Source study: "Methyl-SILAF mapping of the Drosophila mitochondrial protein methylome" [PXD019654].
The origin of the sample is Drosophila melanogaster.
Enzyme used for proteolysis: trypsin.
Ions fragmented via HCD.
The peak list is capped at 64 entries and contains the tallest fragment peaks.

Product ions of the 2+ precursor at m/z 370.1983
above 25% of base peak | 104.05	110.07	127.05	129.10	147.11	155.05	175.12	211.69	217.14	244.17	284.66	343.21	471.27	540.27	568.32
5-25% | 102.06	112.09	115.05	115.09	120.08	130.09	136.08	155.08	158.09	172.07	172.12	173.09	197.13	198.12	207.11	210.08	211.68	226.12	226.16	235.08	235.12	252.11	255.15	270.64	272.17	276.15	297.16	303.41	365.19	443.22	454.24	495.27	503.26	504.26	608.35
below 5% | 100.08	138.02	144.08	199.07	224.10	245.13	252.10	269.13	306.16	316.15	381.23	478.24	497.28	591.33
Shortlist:
  GNPQAPR - 99%
Modifications: none
Chemical formula: C30H50N12O10
Error: +6.4 ppm
Source protein: Glutaredoxin-related protein 5, mitochondrial (Grx5, Q8SXQ5)
Taxon: Drosophila melanogaster
Annotated peaks: y5 (568.32); y4 (471.27); y3 (343.21); y5^2 (284.66); b2-NH3 (155.05); y1 (175.12); b2 (172.07); y2 (272.17); y5-NH3^2 (276.15); y4-NH3 (454.24); y2-NH3 (255.15); int. PQA (297.16); y1-NH3 (158.09); immonium R-NH3 (112.09); b3-NH3 (252.10); b3 (269.13); a2 (144.08)